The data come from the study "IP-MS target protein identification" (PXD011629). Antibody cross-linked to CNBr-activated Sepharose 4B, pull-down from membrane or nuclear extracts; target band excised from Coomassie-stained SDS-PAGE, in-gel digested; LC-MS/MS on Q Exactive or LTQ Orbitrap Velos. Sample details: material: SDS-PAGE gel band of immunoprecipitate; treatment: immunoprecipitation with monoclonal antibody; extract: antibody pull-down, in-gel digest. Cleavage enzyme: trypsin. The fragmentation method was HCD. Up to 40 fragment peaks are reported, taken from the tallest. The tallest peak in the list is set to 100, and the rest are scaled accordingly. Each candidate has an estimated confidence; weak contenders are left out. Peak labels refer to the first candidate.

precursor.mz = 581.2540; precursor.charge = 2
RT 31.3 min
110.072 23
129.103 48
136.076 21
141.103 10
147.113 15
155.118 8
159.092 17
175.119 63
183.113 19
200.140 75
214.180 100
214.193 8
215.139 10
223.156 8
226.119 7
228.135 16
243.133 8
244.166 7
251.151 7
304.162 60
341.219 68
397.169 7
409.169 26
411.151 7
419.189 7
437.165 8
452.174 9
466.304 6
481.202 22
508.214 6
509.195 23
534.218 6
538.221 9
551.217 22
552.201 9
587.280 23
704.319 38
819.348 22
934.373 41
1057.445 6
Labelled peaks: 175.119: y1, 304.162: y2, 419.189: y3, 534.218: y4, 704.319: y6, 819.348: y7, 934.373: y8, 228.135: b2, 200.140: a2
Top hit: NLDDGLDDER, weak, 50%; NLDDGIDDER, weak, 50%
Precursor neutral mass: 1160.493 Da